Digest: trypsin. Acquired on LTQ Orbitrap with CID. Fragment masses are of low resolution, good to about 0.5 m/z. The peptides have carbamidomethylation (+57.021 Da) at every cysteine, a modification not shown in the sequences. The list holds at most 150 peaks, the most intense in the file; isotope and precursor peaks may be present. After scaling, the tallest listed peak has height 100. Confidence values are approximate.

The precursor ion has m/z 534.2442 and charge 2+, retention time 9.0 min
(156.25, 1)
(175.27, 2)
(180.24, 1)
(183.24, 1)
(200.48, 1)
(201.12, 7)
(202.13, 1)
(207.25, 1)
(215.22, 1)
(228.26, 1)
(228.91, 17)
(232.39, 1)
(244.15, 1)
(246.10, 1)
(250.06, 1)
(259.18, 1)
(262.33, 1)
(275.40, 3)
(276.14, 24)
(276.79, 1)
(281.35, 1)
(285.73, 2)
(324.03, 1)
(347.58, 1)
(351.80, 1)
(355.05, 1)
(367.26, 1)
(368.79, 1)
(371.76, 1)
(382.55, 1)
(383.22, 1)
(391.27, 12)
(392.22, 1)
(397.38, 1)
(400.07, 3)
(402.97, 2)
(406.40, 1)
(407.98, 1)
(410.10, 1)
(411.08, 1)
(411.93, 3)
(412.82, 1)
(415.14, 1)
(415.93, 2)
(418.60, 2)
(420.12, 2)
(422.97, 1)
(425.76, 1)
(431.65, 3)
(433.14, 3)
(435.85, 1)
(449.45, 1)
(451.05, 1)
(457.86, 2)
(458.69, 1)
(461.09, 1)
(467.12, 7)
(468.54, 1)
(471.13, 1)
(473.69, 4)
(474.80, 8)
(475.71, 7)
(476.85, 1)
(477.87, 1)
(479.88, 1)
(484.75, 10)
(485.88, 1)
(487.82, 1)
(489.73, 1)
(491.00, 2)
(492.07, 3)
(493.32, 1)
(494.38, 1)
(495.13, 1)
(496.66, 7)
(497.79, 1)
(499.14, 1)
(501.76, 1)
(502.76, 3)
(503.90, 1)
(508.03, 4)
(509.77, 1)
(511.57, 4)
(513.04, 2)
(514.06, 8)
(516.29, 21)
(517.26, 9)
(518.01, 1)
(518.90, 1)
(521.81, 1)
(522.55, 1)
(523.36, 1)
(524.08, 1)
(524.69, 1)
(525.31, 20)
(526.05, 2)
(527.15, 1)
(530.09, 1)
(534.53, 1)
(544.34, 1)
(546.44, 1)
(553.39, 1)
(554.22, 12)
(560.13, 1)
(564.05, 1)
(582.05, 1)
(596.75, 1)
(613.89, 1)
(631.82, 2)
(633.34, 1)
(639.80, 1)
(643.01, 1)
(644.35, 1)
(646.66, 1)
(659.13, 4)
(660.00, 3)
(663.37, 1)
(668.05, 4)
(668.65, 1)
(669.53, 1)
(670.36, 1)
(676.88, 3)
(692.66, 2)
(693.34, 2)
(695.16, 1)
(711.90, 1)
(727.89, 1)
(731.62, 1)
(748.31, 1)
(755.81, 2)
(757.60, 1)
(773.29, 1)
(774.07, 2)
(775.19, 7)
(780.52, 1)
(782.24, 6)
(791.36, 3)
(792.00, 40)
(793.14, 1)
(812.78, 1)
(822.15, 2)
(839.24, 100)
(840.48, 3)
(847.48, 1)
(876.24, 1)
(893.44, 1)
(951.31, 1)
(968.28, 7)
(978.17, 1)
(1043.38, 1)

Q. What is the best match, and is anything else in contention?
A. VEGNNYDTR
Probability: 99%

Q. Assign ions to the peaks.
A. 201.12 (a2), 228.91 (b2), 276.14 (y2), 391.27 (y3), 392.22 (y3 M+1), 400.07 (b4), 484.75 (y8^2+), 514.06 (b5), 525.31 (prec-H2O^2+), 554.22 (y4), 659.13 (b6-H2O), 668.05 (y5), 775.19 (b7-NH3), 782.24 (y6), 792.00 (b7), 793.14 (b7 M+1), 839.24 (y7), 968.28 (y8)